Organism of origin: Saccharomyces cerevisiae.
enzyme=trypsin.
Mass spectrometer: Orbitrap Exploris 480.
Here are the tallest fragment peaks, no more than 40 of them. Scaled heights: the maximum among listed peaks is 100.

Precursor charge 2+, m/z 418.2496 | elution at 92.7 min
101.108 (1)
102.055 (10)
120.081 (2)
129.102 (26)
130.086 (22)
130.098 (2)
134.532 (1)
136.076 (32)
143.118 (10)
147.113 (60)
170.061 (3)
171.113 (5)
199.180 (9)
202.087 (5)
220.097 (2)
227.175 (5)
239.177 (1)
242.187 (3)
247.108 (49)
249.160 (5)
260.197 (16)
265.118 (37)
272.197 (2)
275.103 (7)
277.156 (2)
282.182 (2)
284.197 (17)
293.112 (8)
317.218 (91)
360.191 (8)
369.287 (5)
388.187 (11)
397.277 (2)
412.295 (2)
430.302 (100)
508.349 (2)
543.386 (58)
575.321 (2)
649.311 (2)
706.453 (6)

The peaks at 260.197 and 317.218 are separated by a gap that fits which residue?
The match is glycine (G): gap 57.021, residue mass 57.021.

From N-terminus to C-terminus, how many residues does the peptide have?
7 amino acid residues.

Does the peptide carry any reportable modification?
No, there is none to report.

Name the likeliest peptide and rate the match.
EYILGLK
How sure: almost certain, 99%

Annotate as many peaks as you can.
m/z 147.113: y1+
m/z 260.197: y2+
m/z 317.218: y3+
m/z 430.302: y4+
m/z 543.386: y5+
m/z 272.197: y5++
m/z 706.453: y6+
m/z 293.112: b2+
m/z 129.102: y1-H2O+
m/z 130.086: y1-NH3+
m/z 242.187: y2-H2O+
m/z 275.103: b2-H2O+
m/z 388.187: b3-H2O+
m/z 102.055: a1+
m/z 265.118: a2+
m/z 143.118: internal-LG-CO
m/z 171.113: internal-LG
m/z 199.180: internal-IL-CO
m/z 227.175: internal-IL
m/z 249.160: internal-YI-CO
m/z 277.156: internal-YI
m/z 284.197: internal-ILG
m/z 101.108: Imm-K
m/z 136.076: Imm-Y

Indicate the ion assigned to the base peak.
m/z 430.302 is identified as y4+, representing the last 4 residues (LGLK), charge 1+.

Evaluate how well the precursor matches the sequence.
The theoretical value, m/z 418.2498, yields a relative error of -0.5 ppm.